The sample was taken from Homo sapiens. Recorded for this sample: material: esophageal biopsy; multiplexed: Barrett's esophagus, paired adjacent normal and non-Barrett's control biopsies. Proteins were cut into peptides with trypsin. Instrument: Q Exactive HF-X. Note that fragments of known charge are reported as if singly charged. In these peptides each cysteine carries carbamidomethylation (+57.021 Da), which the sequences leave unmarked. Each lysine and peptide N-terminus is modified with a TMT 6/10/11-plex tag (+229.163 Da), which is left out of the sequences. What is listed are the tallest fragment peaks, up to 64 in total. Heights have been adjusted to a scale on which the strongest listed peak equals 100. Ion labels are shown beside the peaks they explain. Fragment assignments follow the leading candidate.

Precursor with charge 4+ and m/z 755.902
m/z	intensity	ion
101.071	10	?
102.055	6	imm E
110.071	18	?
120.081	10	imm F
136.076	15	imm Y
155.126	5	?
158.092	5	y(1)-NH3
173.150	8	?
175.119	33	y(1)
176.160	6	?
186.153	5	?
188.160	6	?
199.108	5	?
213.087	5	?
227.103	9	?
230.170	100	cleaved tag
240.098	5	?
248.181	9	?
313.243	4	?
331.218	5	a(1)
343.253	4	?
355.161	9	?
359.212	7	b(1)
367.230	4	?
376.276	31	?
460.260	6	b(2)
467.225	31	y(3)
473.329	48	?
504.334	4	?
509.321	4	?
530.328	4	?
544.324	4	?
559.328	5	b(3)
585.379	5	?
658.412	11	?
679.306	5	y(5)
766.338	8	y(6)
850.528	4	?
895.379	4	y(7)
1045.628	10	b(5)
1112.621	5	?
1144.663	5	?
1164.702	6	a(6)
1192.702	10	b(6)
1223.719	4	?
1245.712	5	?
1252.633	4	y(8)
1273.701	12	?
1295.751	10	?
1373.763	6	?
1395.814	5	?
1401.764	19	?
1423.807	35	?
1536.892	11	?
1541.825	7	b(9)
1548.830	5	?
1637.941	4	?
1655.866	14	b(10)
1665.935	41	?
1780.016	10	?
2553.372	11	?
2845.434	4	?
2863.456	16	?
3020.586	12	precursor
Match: ETVKEFYGENIKESPDYER
Posterior probability: 0.99
Elemental formula: C127[13C]12H213N28[15N]3O43 | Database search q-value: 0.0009 | From protein: Aldehyde dehydrogenase family 3 member A2 (ALDH3A2, P51648) | Protein's organism: Homo sapiens | Order taken from the database: K4-E5, Y7-E9, P15-D16, Y17-E18